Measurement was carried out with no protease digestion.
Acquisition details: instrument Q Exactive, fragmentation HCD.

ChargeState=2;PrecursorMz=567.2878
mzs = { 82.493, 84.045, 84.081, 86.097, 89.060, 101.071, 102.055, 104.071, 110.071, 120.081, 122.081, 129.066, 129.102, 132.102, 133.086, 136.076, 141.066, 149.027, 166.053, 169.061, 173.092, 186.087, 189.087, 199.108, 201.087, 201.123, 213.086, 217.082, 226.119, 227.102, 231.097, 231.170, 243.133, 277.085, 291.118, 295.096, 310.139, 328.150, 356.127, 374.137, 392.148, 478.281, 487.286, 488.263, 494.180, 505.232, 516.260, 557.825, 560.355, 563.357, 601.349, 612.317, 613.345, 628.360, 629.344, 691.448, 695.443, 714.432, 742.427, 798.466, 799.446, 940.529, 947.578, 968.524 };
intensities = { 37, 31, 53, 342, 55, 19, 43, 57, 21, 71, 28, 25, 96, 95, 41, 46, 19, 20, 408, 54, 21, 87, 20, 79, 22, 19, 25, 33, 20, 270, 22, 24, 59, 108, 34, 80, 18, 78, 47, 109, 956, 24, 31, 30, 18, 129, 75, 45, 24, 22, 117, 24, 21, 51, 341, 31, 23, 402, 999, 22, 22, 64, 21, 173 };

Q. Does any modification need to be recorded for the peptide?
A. Yes, the peptide carries oxidation on M9.

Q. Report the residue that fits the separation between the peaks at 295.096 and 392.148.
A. It works out to 97.052, which fits proline (P) (residue mass 97.053).

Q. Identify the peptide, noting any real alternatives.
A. RDMIILPEM(ox)
ID confidence: 99%

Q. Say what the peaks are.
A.
742.43: b6
392.15: y3
166.05: y1
714.43: a6
86.10: immonium L/I
629.34: b5
227.10: int. PE
968.52: b8
505.23: y4
601.35: a5
374.14: y3-H2O
277.09: y2-H2O
295.10: y2
199.11: int. PE-CO
328.15: y3-CH4SO
516.26: b4
940.53: a8
102.06: immonium E
84.05: immonium E-H2O
488.26: a4
612.32: b5-NH3
231.10: y2-CH4SO